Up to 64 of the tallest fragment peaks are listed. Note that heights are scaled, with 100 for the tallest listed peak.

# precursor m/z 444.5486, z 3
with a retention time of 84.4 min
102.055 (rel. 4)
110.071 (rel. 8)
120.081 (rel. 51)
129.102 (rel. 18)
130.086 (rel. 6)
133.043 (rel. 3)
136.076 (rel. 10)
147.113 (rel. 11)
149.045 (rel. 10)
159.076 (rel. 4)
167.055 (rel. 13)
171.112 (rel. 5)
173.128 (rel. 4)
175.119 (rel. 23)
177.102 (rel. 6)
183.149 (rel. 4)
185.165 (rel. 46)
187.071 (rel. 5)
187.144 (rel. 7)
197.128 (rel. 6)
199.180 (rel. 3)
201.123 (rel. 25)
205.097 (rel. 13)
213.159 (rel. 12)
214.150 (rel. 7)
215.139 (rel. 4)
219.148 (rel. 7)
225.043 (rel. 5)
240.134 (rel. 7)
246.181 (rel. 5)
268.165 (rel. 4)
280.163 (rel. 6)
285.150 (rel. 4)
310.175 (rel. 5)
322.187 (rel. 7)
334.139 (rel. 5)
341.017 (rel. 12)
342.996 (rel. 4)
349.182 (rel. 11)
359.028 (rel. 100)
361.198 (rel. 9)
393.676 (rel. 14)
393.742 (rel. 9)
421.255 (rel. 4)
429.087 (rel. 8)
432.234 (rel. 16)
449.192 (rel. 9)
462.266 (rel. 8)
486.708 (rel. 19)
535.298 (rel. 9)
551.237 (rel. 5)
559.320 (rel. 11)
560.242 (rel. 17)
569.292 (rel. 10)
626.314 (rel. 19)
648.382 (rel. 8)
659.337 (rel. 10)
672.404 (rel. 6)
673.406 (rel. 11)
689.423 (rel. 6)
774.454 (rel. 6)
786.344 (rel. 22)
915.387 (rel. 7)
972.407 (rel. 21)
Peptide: IVFGEC[Carbamidomethyl]GHAWR
P(correct): 0.99
PTMs: carbamidomethylation on C6
Elemental formula: C60H86N18O15S
Calculated mass: 1330.6241 Da
Precursor mass error: -0.1 ppm
Intensity explained: 47%
Backbone bonds with an ion: 9 of 10
Measured neutral mass: 1330.624 Da
Residues whose order the peaks leave open: I1-V2
Labelled peaks: 175.119 [y1], 361.198 [y2], 432.234 [y3], 569.292 [y4], 285.150 [y4 2+], 626.314 [y5], 786.344 [y6], 393.676 [y6 2+], 915.387 [y7], 972.407 [y8], 486.708 [y8 2+], 560.242 [y9 2+], 213.159 [b2], 449.192 [y7-H2O 2+], 551.237 [y9-H2O 2+], 185.165 [a2], 159.076 [int. GE-CO], 177.102 [int. FG-CO], 187.071 [int. GE], 205.097 [int. FG], 334.139 [int. FGE], 102.055 [Imm-E], 110.071 [Imm-H], 120.081 [Imm-F], 133.043 [Imm-C(cam)]

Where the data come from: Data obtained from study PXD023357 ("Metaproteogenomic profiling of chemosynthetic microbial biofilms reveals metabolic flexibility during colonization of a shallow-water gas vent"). Sample details: organism: microbial mat metagenome (Epsilon- and Gammaproteobacteria); material: filamentous microbial biofilm; setting: shallow-water marine gas vent, about 3 m depth; extract: total protein, Laemmli buffer and urea, in-gel trypsin digest; method: label-free nanoLC-MS/MS, C18, Q Exactive HF, data-dependent acquisition. Protease for the digest: trypsin.